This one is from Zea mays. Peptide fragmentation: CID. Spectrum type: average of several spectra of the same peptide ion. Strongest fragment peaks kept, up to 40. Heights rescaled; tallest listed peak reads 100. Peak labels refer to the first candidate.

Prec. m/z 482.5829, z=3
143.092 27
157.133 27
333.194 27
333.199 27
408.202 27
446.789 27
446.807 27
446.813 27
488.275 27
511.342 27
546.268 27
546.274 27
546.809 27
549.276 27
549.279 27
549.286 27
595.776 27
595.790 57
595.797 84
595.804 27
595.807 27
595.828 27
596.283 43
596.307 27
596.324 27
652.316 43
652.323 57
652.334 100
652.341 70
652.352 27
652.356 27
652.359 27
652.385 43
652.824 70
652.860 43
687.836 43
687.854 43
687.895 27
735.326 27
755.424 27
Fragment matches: y3 = 333.194 | b5 = 511.342 | y10 2+ = 546.268 | y5 = 549.276 | y11 2+ = 595.790 | y12 2+ = 652.334 | y13 2+ = 687.854 | y7 = 735.326
Best candidate: AAIVRAEGESESAR
Reliability: 99%
Could also be: none found
Mods: none
Elemental formula: C58H100N20O23
Calculated mass: 1444.7270 Da
Backbone bonds with an ion: 8 of 13
Residues the ladder does not order: A6-E7, G8-E9, S10-E11, S12-R14